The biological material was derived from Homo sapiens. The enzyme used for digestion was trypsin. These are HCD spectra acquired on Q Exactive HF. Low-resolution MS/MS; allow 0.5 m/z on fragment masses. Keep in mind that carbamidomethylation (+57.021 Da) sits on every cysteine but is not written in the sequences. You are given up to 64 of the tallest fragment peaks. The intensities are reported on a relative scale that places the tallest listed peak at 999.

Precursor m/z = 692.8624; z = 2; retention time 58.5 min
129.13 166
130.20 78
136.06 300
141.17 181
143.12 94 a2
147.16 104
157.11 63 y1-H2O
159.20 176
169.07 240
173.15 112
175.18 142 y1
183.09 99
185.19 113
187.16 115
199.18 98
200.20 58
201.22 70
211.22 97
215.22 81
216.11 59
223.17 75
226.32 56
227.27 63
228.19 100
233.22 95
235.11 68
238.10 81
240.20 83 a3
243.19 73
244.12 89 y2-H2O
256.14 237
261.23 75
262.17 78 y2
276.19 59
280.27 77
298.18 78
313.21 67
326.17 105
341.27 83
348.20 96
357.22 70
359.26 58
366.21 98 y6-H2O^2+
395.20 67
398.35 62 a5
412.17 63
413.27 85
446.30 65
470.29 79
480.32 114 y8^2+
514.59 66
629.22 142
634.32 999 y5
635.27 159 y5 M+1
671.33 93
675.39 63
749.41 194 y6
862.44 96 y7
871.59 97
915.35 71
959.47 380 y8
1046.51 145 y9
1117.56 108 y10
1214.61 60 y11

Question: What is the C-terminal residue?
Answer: Arginine, symbol R.

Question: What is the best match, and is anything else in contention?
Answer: GIPASPIDPFQSR, near certain